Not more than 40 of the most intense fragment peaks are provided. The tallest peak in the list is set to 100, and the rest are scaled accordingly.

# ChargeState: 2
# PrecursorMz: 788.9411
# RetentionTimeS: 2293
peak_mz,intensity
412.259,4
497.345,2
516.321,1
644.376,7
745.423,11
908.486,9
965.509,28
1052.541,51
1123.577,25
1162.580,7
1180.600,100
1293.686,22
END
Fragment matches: 516.321 (y4), 644.376 (y6), 745.423 (y7), 908.486 (y8), 965.509 (y9), 1052.541 (y10), 1123.577 (y11), 1180.600 (y12), 1293.686 (y13), 1162.580 (y12-H2O)
Shortlist: {"IGLLGASGYTGAEIVR": "firm"}
Calculated mass: 1575.8621 Da
Matched intensity: 98%
Bonds covered: 9 of 15
Measured neutral mass: 1575.868 Da
Order not shown by the fragments: I1-L3, G11-A12, E13-R16

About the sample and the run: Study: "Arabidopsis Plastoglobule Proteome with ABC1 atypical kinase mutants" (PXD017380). organism=Arabidopsis thaliana. Experimental condition: strain: Col-0; time: 2.5 weeks growth; medium: soil, 16 hour photoperiod. Digestion: trypsin. Note that the instrument was Q Exactive.